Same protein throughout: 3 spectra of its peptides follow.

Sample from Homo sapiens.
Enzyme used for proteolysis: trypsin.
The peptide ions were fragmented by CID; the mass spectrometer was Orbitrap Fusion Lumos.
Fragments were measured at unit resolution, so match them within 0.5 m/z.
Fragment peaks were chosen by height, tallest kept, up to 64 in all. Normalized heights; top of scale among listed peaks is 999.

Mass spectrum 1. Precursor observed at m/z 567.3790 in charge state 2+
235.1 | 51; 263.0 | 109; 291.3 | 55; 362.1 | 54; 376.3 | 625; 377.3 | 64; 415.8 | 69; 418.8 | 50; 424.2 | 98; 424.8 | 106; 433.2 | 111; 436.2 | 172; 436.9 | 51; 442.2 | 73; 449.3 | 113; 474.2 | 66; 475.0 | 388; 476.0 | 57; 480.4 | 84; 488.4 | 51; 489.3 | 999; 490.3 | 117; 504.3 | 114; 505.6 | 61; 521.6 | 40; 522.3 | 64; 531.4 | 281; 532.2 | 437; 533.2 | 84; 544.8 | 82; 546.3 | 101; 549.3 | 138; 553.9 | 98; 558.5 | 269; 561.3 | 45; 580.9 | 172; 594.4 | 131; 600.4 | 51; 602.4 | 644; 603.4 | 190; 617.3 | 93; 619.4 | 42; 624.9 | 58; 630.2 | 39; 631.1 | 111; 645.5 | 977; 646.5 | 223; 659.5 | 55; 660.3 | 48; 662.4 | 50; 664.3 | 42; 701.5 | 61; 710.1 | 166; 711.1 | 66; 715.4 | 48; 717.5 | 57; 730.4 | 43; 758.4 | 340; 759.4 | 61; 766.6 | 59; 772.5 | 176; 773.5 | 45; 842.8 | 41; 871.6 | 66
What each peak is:
m/z 376.3: y1 +K(tmt)
m/z 489.3: y2 +I
m/z 602.4: y3 +I
m/z 715.4: y4 +L
m/z 772.5: y5 +G
m/z 871.6: y6 +V
m/z 436.2: y6²⁺
m/z 263.0: b2 +YV
m/z 362.1: b3 +V
m/z 532.2: b5 +GL
m/z 645.5: b6 +I
m/z 758.4: b7 +I
m/z 235.1: a2
m/z 504.3: a5
m/z 617.3: a6
m/z 730.4: a7
m/z 558.5: precursor-H2O²⁺
m/z 377.3: y1 13C
m/z 490.3: y2 13C
m/z 533.2: b5 13C
m/z 603.4: y3 13C
m/z 646.5: b6 13C
m/z 759.4: b7 13C
m/z 773.5: y5 13C
Sequence: YVVGLIIK(tmt) [0.99]

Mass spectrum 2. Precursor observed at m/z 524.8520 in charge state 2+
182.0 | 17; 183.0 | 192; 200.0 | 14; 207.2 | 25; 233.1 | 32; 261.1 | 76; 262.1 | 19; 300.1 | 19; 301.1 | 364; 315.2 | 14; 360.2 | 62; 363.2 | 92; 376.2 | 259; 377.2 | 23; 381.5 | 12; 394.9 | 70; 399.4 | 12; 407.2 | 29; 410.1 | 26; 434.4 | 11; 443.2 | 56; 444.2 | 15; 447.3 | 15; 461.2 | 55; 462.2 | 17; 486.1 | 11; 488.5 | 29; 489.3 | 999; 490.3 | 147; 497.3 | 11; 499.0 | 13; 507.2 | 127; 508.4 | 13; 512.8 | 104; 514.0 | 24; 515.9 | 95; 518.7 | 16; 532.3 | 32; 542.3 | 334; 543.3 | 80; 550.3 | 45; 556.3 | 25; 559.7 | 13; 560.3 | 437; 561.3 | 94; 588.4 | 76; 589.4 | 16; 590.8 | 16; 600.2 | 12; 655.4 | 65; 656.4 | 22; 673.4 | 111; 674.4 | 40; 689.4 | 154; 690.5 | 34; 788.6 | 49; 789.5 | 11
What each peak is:
m/z 376.2: y1 +K(tmt)
m/z 489.3: y2 +I
m/z 588.4: y3 +V
m/z 689.4: y4 +T
m/z 788.6: y5 +V
m/z 394.9: y5²⁺
m/z 261.1: b2 +FL
m/z 360.2: b3 +V
m/z 461.2: b4 +T
m/z 560.3: b5 +V
m/z 673.4: b6 +I
m/z 443.2: b4-H2O
m/z 542.3: b5-H2O
m/z 655.4: b6-H2O
m/z 233.1: a2
m/z 532.3: a5
m/z 515.9: precursor-H2O²⁺
m/z 377.2: y1 13C
m/z 444.2: b4-H2O 13C
m/z 462.2: b4 13C
m/z 490.3: y2 13C
m/z 543.3: b5-H2O 13C
m/z 561.3: b5 13C
m/z 589.4: y3 13C
m/z 656.4: b6-H2O 13C
m/z 674.4: b6 13C
m/z 690.5: y4 13C
m/z 789.5: y5 13C
Sequence: FLVTVIK(tmt) [0.98]

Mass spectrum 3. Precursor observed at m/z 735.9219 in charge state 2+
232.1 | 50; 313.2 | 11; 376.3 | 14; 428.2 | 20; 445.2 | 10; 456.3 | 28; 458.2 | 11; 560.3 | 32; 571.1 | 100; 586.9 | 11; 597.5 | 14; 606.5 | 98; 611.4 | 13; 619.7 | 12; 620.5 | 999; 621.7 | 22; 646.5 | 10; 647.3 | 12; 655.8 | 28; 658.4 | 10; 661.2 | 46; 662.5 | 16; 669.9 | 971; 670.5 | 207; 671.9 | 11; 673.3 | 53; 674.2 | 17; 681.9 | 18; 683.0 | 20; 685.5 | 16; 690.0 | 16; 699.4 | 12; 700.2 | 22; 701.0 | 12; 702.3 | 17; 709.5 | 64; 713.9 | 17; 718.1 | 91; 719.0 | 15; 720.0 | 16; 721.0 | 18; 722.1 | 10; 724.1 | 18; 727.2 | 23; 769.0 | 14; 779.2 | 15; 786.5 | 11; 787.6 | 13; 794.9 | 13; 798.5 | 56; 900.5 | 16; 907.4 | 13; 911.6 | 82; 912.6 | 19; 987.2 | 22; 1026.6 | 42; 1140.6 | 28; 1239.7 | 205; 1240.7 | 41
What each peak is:
m/z 232.1: y2 +VN
m/z 560.3: y5 +DNV
m/z 673.3: y6 +L
m/z 798.5: b5
m/z 911.6: b6 +L
m/z 1026.6: b7 +D
m/z 1140.6: b8 +N
m/z 1239.7: b9 +V
m/z 674.2: y6 13C
m/z 912.6: b6 13C
m/z 1240.7: b9 13C
Sequence: (tmt)-LDINLLDNVVN [0.99]

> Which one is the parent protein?
Exportin-1 (XPO1, O14980).

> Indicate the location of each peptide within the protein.
LDINLLDNVVN (23-33), YVVGLIIK (105-112), FLVTVIK (516-522).

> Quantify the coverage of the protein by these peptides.
Of the 1071 residues in the protein, the peptides cover 26, or 2%.